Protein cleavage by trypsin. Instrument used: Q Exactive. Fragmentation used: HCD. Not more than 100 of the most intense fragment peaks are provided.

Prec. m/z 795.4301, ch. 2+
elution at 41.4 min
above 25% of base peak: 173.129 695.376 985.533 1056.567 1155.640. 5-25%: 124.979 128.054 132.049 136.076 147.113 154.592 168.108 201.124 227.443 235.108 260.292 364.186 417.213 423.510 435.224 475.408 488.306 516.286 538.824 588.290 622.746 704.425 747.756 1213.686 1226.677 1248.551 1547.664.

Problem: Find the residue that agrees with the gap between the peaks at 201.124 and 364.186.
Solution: Observed difference: 163.062. Matching residue: tyrosine (Y). Residue mass: 163.063.

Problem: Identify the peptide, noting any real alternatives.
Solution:
  TVYAVAGSHTETLLK | 99%

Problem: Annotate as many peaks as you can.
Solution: imm Y = 136.076, y1+ = 147.113, a2+ = 173.129, b2+ = 201.124, internal-YA = 235.108, b3+ = 364.186, b4-H2O+ = 417.213, b4+ = 435.224, b5-H2O+ = 516.286, y13++ = 695.376, y6+ = 704.425, y9+ = 985.533, y10+ = 1056.567, y11+ = 1155.640, y12+ = 1226.677

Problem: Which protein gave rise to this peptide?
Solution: Ferredoxin (THSYN_04000, A0A2K8U3N7), residues 15 to 29.